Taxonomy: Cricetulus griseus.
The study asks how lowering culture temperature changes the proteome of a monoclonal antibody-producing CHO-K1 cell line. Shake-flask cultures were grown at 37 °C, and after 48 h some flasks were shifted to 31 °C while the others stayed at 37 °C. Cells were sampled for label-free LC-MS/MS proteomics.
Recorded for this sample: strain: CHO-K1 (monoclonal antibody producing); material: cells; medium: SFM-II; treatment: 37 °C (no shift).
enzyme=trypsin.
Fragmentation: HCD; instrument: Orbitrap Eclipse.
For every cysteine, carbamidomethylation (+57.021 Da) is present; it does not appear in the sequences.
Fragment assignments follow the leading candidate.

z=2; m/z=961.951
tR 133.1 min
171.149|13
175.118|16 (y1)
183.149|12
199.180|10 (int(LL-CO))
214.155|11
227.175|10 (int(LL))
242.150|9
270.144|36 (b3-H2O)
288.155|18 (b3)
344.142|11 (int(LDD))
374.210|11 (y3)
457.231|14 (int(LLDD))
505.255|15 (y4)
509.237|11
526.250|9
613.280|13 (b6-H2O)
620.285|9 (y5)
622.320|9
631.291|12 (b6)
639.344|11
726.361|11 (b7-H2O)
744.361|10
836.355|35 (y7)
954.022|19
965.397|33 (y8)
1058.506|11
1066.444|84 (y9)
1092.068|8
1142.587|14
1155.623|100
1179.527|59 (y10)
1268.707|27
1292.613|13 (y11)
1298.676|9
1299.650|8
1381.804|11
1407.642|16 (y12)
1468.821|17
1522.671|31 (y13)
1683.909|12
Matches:
- SSLLDDLLTESEDMAQR - 99%
Mods: none
Residues whose order the peaks leave open: S1-L3, S11-E12, A15-Q16